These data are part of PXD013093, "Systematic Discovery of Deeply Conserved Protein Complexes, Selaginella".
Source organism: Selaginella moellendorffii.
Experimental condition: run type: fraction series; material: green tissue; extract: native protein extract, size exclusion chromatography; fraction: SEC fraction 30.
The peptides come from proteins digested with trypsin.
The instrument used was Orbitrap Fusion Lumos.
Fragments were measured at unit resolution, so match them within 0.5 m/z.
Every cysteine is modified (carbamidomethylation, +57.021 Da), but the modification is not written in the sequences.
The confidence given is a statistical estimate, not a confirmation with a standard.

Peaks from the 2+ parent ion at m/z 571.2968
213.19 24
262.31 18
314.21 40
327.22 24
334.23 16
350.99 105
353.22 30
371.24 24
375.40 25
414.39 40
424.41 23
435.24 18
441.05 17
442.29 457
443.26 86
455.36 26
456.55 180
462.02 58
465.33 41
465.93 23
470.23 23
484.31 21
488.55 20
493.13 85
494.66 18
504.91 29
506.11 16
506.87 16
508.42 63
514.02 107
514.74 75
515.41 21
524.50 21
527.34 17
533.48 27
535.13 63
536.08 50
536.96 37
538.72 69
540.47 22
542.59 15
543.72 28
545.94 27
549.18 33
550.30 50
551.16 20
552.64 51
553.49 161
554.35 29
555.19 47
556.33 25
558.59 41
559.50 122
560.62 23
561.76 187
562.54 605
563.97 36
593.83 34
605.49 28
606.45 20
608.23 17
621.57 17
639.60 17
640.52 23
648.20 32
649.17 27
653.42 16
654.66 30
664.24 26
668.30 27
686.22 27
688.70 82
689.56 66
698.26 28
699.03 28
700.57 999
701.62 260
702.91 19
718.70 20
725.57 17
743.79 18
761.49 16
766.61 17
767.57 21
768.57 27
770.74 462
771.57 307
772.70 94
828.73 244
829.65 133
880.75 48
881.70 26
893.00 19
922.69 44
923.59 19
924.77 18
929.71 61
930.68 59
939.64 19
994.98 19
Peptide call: DPTGAPEVLSR - 99%
PTMs: none
Monoisotopic mass: 1140.5775 Da
Intensity explained: 54%
Bond coverage: 7 of 10
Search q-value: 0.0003
Residues the ladder does not order: P6-V8, S10-R11
Matched peaks:
mz,ion
700.57,y6
562.54,parent-H2O^2
442.29,b5
771.57,y7
701.62,y6 isotope
828.73,y8
456.55,y9-H2O^2 or y4-H2O
829.65,y8 isotope
514.02,y10^2
350.99,y6^2
772.70,y7 isotope
443.26,b5 isotope
929.71,y9
314.21,b3
353.22,b4-H2O
375.40,y3
213.19,b2
371.24,b4
424.41,b5-H2O
767.57,b8
262.31,y2